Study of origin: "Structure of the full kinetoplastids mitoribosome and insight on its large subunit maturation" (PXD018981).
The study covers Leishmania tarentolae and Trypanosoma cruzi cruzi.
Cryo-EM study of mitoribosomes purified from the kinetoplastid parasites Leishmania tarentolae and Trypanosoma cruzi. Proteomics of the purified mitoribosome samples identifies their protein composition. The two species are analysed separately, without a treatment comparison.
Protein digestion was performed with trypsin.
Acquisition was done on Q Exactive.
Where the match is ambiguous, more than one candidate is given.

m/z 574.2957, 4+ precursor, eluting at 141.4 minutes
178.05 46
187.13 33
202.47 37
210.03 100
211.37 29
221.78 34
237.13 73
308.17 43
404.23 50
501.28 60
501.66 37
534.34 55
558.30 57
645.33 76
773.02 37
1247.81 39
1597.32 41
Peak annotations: 404.23 -> y3 | 501.28 -> y4 | 558.30 -> y5 | 645.33 -> y6 | 237.13 -> b2 | 308.17 -> b3 | 534.34 -> b5
Rank 1: VHALLASDEGFKFAYSGPQTR
Reliability: probable, 90%
Calculated mass: 2293.1491 Da; Mass error: +2.0 ppm; Backbone bonds with an ion: 7 of 20; Taxon: Leishmania tarentolae; Observed mass: 2293.154 Da; Stretches of unproven order: V1-H2, A6-Y15, Q19-R21